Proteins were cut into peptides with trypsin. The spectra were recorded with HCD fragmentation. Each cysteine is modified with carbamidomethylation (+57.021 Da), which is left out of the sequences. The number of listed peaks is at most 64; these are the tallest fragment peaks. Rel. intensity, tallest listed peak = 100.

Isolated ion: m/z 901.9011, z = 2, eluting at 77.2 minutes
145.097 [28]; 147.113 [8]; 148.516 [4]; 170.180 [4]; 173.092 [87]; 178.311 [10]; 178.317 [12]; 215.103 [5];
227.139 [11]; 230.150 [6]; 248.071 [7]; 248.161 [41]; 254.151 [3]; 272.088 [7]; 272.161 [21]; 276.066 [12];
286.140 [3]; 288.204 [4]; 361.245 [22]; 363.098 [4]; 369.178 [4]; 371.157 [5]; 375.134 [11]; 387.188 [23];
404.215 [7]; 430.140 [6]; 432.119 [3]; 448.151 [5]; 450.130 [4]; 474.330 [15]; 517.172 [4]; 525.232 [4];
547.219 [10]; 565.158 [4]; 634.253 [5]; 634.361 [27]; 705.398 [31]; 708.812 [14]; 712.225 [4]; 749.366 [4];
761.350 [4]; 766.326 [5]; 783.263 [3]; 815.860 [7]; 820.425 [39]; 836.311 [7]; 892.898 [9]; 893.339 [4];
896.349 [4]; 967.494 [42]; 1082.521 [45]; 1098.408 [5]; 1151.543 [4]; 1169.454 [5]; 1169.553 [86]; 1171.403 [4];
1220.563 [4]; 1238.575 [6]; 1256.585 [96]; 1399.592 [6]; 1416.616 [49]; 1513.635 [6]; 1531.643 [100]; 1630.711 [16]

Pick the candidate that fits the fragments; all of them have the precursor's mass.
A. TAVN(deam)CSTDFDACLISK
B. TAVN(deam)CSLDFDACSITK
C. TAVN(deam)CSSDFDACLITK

C, i.e. TAVN(deam)CSSDFDACLITK. Matched b and y ions stand at 14 for A, 16 for B and 25 for C.

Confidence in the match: almost certain
Annotated peaks:
  145.097 a2
  147.113 y1
  173.092 b2
  215.103 internal-VN(deam)
  230.150 y2-H2O
  248.071 internal-CS
  248.161 y2
  254.151 b3-H2O
  272.161 b3
  276.066 internal-N(deam)C
  286.140 internal-AVN(deam)
  361.245 y3
  363.098 internal-N(deam)CS
  369.178 b4-H2O
  375.134 internal-VN(deam)C
  387.188 b4
  450.130 internal-N(deam)CSS
  474.330 y4
  547.219 b5
  634.253 b6
  634.361 y5
  705.398 y6
  708.812 y12^2
  766.326 y13^2
  815.860 y14^2
  820.425 y7
  836.311 b8
  892.898 p-H2O^2
  967.494 y8
  1082.521 y9
  1098.408 b10
  1151.543 y10-H2O
  1169.454 b11
  1169.553 y10
  1238.575 y11-H2O
  1256.585 y11
  1399.592 y12-NH3
  1416.616 y12
  1513.635 y13-H2O
  1531.643 y13
  1630.711 y14